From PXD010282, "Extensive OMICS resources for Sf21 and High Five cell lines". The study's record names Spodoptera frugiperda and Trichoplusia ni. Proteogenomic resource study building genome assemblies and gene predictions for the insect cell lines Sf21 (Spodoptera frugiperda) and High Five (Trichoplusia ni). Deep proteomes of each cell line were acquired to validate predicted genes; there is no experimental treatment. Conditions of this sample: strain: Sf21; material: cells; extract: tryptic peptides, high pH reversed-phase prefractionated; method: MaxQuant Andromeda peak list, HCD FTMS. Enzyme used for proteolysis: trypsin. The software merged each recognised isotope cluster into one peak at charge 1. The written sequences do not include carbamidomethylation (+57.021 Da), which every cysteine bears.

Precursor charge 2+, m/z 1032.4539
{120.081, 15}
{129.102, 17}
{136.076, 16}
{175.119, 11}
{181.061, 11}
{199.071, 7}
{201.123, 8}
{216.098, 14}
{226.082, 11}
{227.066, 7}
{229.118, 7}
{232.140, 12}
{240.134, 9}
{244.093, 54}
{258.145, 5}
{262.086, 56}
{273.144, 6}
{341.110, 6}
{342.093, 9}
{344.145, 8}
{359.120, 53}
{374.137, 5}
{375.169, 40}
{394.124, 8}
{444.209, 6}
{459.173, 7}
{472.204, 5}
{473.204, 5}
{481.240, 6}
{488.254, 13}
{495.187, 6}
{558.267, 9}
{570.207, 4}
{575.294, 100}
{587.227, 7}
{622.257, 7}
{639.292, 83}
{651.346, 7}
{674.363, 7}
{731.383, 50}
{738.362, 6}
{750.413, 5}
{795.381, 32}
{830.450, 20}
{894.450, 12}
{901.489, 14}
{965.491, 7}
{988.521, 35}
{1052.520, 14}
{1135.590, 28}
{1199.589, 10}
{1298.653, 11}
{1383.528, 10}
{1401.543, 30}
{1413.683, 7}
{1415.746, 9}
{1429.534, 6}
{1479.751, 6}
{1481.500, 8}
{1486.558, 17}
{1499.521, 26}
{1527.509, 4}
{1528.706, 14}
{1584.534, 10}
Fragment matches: 175.12 y(1) +R, 232.14 y(2) +G, 639.29 y(5) +PYM[Oxidation], 738.36 y(6) +V, 795.38 y(7) +G, 894.45 y(8) +V, 965.49 y(9) +A, 1052.52 y(10) +S, 1199.59 y(11) +F, 244.09 b(2) +NE, 359.12 b(3) +D, 472.20 b(4) +I, 587.23 b(5) +D, 575.29 y(5)-CH4SO, 674.36 y(6)-CH4SO, 731.38 y(7)-CH4SO, 830.45 y(8)-CH4SO, 901.49 y(9)-CH4SO, 988.52 y(10)-CH4SO, 1135.59 y(11)-CH4SO, 1298.65 y(12)-CH4SO, 1413.68 y(13)-CH4SO, 1528.71 y(14)-CH4SO, 226.08 b(2)-H2O, 227.07 b(2)-NH3, 341.11 b(3)-H2O, 342.09 b(3)-NH3, 570.21 b(5)-NH3, 216.10 a(2), 444.21 a(4), 240.13 int(SAV-H2O), 258.15 int(SAV), 344.15 int(DID), 394.12 int(DDY), 459.17 int(DIDD), 120.08 Imm-F, 136.08 Imm-Y
Best hit: NEDIDDYFSAVGVPYM[Oxidation]GR, 0.99
Mods: oxidation on M16
Formula: C90H130N22O32S
Calculated mass: 2062.8942 Da
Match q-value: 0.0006
Measured neutral mass: 2062.893 Da